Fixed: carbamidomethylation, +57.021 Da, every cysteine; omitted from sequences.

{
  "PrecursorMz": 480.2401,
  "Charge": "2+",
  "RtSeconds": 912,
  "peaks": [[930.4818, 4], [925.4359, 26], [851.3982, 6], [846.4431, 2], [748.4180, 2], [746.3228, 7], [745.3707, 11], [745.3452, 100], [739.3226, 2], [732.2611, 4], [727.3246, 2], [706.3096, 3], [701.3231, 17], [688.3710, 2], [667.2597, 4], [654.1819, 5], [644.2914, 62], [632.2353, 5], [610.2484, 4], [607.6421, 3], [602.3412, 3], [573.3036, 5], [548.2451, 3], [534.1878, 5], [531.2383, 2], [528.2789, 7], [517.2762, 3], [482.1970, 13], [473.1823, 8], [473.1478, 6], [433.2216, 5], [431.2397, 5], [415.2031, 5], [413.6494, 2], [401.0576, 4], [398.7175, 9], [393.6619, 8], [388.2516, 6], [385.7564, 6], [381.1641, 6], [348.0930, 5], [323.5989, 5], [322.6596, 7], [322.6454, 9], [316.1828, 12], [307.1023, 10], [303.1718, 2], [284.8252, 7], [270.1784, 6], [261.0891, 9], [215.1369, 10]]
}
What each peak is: none made
Hits: no reliable match

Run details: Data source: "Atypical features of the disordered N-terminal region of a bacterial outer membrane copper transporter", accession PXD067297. The sample is from Caulobacter vibrioides NA1000. Recorded for this sample: strain: NA1000; medium: PYE. For digestion, trypsin was used. Acquisition was done on timsTOF Pro.